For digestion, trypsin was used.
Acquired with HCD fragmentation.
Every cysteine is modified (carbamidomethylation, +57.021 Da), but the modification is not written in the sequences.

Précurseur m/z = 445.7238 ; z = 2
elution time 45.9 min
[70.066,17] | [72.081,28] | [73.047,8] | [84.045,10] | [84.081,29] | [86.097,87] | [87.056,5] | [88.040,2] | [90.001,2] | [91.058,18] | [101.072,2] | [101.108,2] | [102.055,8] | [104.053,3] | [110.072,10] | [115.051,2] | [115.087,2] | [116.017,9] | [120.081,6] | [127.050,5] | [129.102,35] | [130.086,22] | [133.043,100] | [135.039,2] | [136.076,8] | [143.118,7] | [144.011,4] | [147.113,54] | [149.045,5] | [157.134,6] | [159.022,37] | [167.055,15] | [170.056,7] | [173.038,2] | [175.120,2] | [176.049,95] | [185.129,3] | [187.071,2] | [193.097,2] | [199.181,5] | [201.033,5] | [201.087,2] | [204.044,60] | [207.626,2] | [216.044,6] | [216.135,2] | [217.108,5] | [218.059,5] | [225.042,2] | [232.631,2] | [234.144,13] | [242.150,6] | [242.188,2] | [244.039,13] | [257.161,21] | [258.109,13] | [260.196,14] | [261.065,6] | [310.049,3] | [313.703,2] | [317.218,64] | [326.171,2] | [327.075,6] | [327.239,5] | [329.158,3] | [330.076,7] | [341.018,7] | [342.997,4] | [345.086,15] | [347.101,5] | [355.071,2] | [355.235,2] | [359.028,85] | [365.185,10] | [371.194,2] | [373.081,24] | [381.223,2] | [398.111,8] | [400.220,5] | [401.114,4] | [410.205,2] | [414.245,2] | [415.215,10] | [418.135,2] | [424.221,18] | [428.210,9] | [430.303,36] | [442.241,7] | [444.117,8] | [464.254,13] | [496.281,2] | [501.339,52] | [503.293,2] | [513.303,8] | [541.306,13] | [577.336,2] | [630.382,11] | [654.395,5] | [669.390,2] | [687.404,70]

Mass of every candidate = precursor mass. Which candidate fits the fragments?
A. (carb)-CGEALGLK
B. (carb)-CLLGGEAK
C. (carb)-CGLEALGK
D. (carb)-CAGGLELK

A.

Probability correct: 99%
Assignments:
  84.045 imm. E-18
  84.081 imm. K-17
  86.097 imm. L/I
  101.108 imm. K
  102.055 imm. E
  129.102 y1-18
  130.086 y1-17
  133.043 imm. C(cam)
  147.113 y1
  157.134 int(AL-28)
  176.049 a1
  185.129 int(AL)
  187.071 int(GE)
  201.087 int(EA)
  204.044 b1
  242.150 int(ALG)
  242.188 y2-18
  258.109 int(GEA)
  260.196 y2
  261.065 b2
  317.218 y3
  355.235 int(ALGL)
  371.194 int(GEAL)
  430.303 y4
  501.339 y5
  630.382 y6
  669.390 y7-18
  687.404 y7